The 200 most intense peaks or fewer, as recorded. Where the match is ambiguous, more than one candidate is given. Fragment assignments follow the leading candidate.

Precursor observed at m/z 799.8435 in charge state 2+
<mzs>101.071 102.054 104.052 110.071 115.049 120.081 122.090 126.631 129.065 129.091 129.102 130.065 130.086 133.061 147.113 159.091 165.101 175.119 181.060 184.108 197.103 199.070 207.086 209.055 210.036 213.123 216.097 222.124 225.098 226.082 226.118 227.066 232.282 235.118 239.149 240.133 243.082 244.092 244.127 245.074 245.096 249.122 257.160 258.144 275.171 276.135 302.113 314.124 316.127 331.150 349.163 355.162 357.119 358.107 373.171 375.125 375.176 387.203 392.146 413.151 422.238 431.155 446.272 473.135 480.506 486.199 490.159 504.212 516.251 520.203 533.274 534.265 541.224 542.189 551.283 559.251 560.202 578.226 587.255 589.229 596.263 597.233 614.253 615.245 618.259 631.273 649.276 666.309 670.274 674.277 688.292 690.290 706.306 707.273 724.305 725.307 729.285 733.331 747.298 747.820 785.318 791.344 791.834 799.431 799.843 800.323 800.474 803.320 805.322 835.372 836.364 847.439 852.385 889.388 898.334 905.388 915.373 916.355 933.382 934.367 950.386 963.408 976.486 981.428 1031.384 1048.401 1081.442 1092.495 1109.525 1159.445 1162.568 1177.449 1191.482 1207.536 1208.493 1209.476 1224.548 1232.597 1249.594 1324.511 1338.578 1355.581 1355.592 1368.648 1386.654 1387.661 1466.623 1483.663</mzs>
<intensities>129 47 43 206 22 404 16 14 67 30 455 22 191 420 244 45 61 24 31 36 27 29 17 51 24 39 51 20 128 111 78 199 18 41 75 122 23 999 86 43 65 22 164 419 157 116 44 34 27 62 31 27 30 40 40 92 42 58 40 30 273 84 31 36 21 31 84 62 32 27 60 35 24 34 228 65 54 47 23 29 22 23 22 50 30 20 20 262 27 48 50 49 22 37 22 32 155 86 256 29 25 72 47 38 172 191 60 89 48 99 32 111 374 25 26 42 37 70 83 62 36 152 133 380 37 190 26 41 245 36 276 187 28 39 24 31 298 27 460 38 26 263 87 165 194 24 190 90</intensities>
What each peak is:
  101.071 immonium Q
  102.054 immonium E
  104.052 immonium M
  120.081 immonium F
  129.102 y1-18
  130.086 y1-17
  147.113 y1
  159.091 immonium W
  216.097 a2
  226.082 b2-18
  227.066 b2-17
  244.092 b2
  244.127 internal DK
  245.096 b2 iso1
  257.160 y2-18
  258.144 y2-17
  275.171 y2
  276.135 internal FQ
  302.113 internal WD
  316.127 internal EW
  355.162 internal DKE-18
  357.119 b3-18
  358.107 b3-17
  373.171 internal DKE
  392.146 internal DEF
  422.238 y3
  431.155 internal EWD
  473.135 b4-17
  490.159 b4
  504.212 internal MDKE
  520.203 internal DEFQ
  533.274 y4-18
  551.283 y4
  559.251 internal DKEW
  560.202 internal EWDE
  578.226 internal WDEF
  589.229 b9(2+)
  618.259 b5
  649.276 y5-17
  666.309 y5
  729.285 b6-18
  733.331 y11-18(2+)
  747.298 b6
  799.843 precursor(2+)
  835.372 y6-17
  852.385 y6
  915.373 b7-18
  916.355 b7-17
  933.382 b7
  963.408 y7-18
  981.428 y7
  1031.384 b8-17
  1048.401 b8
  1092.495 y8-17
  1109.525 y8
  1159.445 b9-18
  1177.449 b9
  1207.536 y9-17
  1224.548 y9
  1324.511 b10
  1338.578 y10-17
  1355.592 y10
  1466.623 y11-17
  1483.663 y11
Suggested sequence: DQMDKEWDEFQK
Probability: 99%
Close rivals: none
PTMs: none
Matched intensity: 63%
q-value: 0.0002
Order not fixed by the main ion series: none

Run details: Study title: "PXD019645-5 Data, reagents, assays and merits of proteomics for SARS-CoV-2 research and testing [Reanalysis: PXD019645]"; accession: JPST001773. The digestion used trypsin. The mass spectrometer was Orbitrap Fusion Lumos.